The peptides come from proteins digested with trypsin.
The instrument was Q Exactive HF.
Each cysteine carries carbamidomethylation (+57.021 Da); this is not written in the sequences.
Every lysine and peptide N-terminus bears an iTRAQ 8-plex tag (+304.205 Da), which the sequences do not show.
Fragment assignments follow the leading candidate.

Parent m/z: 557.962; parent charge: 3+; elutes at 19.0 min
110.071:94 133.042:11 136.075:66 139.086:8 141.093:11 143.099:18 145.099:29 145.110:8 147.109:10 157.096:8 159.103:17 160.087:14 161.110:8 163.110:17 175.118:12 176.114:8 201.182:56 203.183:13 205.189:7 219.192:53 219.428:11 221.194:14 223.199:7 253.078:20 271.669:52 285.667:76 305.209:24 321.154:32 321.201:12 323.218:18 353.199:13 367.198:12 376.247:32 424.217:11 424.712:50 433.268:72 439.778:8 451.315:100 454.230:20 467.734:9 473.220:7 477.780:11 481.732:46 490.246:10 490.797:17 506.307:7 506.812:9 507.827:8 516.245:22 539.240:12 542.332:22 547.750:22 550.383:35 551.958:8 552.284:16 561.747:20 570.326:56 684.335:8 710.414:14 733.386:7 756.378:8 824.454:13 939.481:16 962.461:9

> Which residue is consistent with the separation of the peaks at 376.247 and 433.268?
The gap amounts to 57.021; the matching residue is glycine (G) at residue mass 57.021.

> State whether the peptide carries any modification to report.
Yes. To report: deamidation on N5.

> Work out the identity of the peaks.
immonium H (110.071); immonium C(cam) (133.042); immonium Y (136.075); b(3) 2+ (285.667); tag ion (305.209); b(4) 2+ (367.198); b(1) (376.247); b(5) 2+ (424.712); b(2) (433.268); y(1) (451.315); b(6)-NH3 2+ (473.220); b(6) 2+ (481.732); a(3) (542.332); y(2) (550.383); parent-H2O 3+ (551.958); parent-NH3 3+ (552.284); b(7) 2+ (561.747); b(3) (570.326); y(3) (710.414); b(4) (733.386); y(4) (824.454); y(5) (939.481); b(6) (962.461)

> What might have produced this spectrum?
AGHYN[Deamidated]NCVK
Est. probability: 95%

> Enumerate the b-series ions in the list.
b1, b2, b3, b4, b5, b6 and b7.

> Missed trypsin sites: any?
There are none.